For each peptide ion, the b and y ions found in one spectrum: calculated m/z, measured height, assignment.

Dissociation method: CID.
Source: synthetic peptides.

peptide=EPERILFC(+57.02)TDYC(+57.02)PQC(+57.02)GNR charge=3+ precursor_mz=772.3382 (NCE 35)
227.103 1 b2
256.627 2 b4^2
289.162 1 y2
313.169 1 b5^2
346.183 7 y3
356.145 1 b3
366.166 21 y6^2
443.245 2 b7^2
446.182 18 y7^2
506.214 15 y4
512.246 7 b4
523.260 5 b8^2
527.713 8 y8^2
573.784 6 b9^2
585.227 3 y9^2
625.330 6 b5
631.298 7 b10^2
634.273 7 y5
635.751 7 y10^2
712.829 16 b11^2
731.325 100 y6
738.414 18 b6
789.300 9 y12^2
792.845 22 b12^2
841.371 3 b13^2
845.842 3 y13^2
885.483 10 b7
891.356 43 y7
905.400 21 b14^2
1013.926 2 b16^2
1044.956 3 y16^2
1045.514 6 b8
1054.419 18 y8
1070.948 2 b17^2
1093.482 3 y17^2
1146.561 4 b9
1169.446 6 y9
1261.588 2 b10
1270.494 5 y10
1424.651 3 b11
1584.682 4 b12
1681.735 1 b13
1809.793 1 b14

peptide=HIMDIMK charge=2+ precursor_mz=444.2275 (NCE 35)
147.113 14 y1
249.112 1 b4^2
251.150 51 b2
278.153 10 y2
319.156 1 y5^2
371.175 1 b6^2
382.191 1 b3
391.237 61 y3
497.218 61 b4
506.264 4 y4
610.302 23 b5
637.305 100 y5
741.342 41 b6
750.389 38 y6

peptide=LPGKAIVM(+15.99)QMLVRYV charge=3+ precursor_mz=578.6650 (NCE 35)
211.144 3 b2
219.129 3 y3^2
234.152 1 b5^2
268.166 4 b3
281.150 9 y2
325.205 7 y5^2
340.229 1 b7^2
390.725 5 y6^2
396.261 6 b4
413.746 18 b8^2
437.251 36 y3
467.298 10 b5
477.776 28 b9^2
528.272 40 y8^2
536.319 67 y4
543.296 100 b10^2
599.838 28 b11^2
634.349 2 y10^2
649.372 99 b12^2
649.403 99 y5
679.450 10 b7
727.423 32 b13^2
762.425 50 y13^2
780.444 21 y6
808.954 24 b14^2
810.952 62 y14^2
826.486 13 b8
908.502 17 y7
954.544 5 b9
1055.538 1 y8
1085.585 3 b10
1154.606 1 y9
1198.669 1 b11
1338.727 1 y11

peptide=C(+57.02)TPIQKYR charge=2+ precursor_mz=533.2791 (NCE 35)
175.119 2 y1
262.086 15 b2
297.672 1 y4^2
338.182 7 y2
354.214 1 y5^2
359.138 1 b3
402.740 72 y6^2
446.223 1 b7^2
453.264 5 y7^2
466.277 8 y3
472.222 3 b4
594.336 13 y4
600.281 1 b5
707.420 3 y5
728.376 1 b6
804.473 100 y6
891.439 2 b7
905.520 1 y7

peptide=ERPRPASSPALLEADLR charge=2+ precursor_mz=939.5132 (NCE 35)
286.151 1 b2
288.203 50 y2
383.204 1 b3
403.230 2 y3
441.233 1 b8^2
474.267 17 y4
499.287 2 y9^2
525.278 2 b10^2
539.305 7 b4
581.820 3 b11^2
586.320 9 y11^2
603.310 2 y5
636.358 3 b5
638.362 3 b12^2
670.364 4 y13^2
702.883 11 b13^2
707.395 9 b6
716.394 4 y6
738.402 3 b14^2
748.415 5 y14^2
794.427 5 b7
795.915 53 b15^2
796.941 43 y15^2
829.478 8 y7
852.457 63 b16^2
874.992 100 y16^2
881.459 3 b8
900.515 46 y8
978.512 3 b9
997.568 5 y9
1049.549 2 b10
1084.600 4 y10
1162.633 2 b11
1171.632 12 y11
1242.669 2 y12
1275.717 6 b12
1339.722 25 y13
1404.759 20 b13
1475.797 7 b14
1495.823 1 y14
1590.823 58 b15
1592.875 8 y15
1703.907 10 b16
1748.977 1 y16

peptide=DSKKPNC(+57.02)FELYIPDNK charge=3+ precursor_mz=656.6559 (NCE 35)
203.066 1 b2
230.132 1 b4^2
237.121 1 y4^2
261.156 36 y2
293.663 1 y5^2
331.161 4 b3
375.195 1 y6^2
376.183 5 y3
415.695 1 b7^2
459.256 6 b4
473.235 97 y4
489.229 6 b8^2
496.258 5 y8^2
553.750 22 b9^2
556.309 7 b5
569.793 7 y9^2
586.320 42 y5
610.292 42 b10^2
670.352 2 b6
691.824 41 b11^2
706.829 2 y11^2
748.366 78 b12^2
749.383 100 y6
755.356 9 y12^2
796.893 16 b13^2
819.403 17 y13^2
830.383 5 b7
854.406 100 b14^2
862.467 46 y7
883.451 8 y14^2
911.427 17 b15^2
977.451 6 b8
991.509 19 y8
1106.494 6 b9
1138.578 3 y9
1219.578 3 b10
1298.609 1 y10
1382.641 1 b11
1495.725 1 b12
1509.704 1 y12

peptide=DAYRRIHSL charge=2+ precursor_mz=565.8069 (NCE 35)
187.071 1 b2
219.134 2 y2
235.142 1 y4^2
313.193 1 y5^2
331.672 1 b5^2
350.135 1 b3
356.193 2 y3
388.214 1 b6^2
391.243 3 y6^2
456.744 10 b7^2
469.277 3 y4
472.775 2 y7^2
500.260 18 b8^2
506.236 2 b4
508.293 100 y8^2
625.378 3 y5
662.337 1 b5
775.421 1 b6
781.479 1 y6
912.480 1 b7
944.542 1 y7

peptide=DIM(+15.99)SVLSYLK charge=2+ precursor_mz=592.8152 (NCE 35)
229.118 11 b2
260.197 6 y2
312.192 2 y5^2
376.154 24 b3
405.242 1 y7^2
423.260 18 y3
463.186 6 b4
478.760 73 y8^2
510.292 55 y4
535.302 12 y9^2
562.254 22 b5
623.376 100 y5
675.338 25 b6
722.445 14 y6
762.370 11 b7
809.477 67 y7
925.434 2 b8
956.512 64 y8
1038.518 16 b9
1069.596 1 y9

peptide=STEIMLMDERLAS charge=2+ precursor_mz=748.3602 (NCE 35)
290.171 1 y3
318.130 1 b3
411.195 1 y7^2
431.214 3 b4
446.272 3 y4
533.257 1 y9^2
562.254 4 b5
575.315 3 y5
589.799 1 y10^2
603.778 46 b10^2
654.320 1 y11^2
660.320 32 b11^2
675.338 7 b6
690.342 9 y6
695.839 100 b12^2
704.844 1 y12^2
806.379 5 b7
821.382 10 y7
921.406 2 b8
934.466 7 y8
1050.448 2 b9
1065.507 6 y9
1178.591 1 y10
1206.549 12 b10
1307.633 1 y11
1319.633 10 b11
1390.671 1 b12

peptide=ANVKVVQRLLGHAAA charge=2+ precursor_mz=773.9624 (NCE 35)
285.156 2 b3
369.188 3 y4
370.227 1 b7^2
413.251 2 b4
426.210 8 y5
448.277 1 b8^2
512.319 6 b5
518.307 1 y10^2
539.294 3 y6
561.361 1 b10^2
589.872 2 b11^2
611.388 5 b6
631.888 6 y12^2
652.378 5 y7
658.401 34 b12^2
681.422 7 y13^2
693.920 58 b13^2
729.439 100 b14^2
738.444 19 y14^2
739.446 4 b7
808.479 4 y8
895.547 5 b8
936.537 6 y9
1008.631 7 b9
1035.606 16 y10
1121.715 28 b10
1134.674 11 y11
1178.737 7 b11
1262.769 2 y12
1315.796 1 b12
1361.838 1 y13
1475.880 1 y14